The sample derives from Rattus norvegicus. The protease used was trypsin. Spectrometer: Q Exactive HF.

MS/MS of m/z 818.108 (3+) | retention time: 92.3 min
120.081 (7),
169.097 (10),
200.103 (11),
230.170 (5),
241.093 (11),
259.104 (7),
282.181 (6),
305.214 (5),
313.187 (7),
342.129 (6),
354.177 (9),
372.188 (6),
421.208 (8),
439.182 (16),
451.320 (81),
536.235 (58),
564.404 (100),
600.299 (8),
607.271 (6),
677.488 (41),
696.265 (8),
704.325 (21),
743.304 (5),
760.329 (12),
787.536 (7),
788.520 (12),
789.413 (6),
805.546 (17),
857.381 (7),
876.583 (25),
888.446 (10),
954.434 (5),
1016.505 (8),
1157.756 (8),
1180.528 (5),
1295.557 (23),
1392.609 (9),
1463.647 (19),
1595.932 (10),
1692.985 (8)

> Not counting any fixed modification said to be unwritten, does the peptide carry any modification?
Yes, it carries carbamidomethylation on C7 and a TMTpro tag on K20.

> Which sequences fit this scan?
{"NGSLLDC[Carbamidomethyl]PPPEDPAIAQLLK[TMTpro]": "very strong, 99%"}

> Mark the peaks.
169.097 internal PA, 200.103 internal AQ, 241.093 b3-H2O+, 259.104 b3+, 282.181 internal PAI, 305.214 intact tag, 313.187 internal IAQ, 342.129 internal PED, 354.177 b4-H2O+, 372.188 b4+, 421.208 internal PPPE, 439.182 internal PPED, 451.320 y1+, 536.235 internal PPPED, 564.404 y2+, 600.299 b6+, 607.271 internal PPEDPA, 677.488 y3+, 743.304 b7-NH3+, 760.329 b7+, 787.536 y4-H2O+, 788.520 y4-NH3+, 805.546 y4+, 857.381 b8+, 876.583 y5+, 954.434 b9+, 1157.756 y8+, 1180.528 b11+, 1295.557 b12+, 1392.609 b13+, 1463.647 b14+, 1595.932 y12+, 1692.985 y13+

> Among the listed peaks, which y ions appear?
y1, y2, y3, y4, y5, y8, y12 and y13.

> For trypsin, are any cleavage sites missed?
None were missed.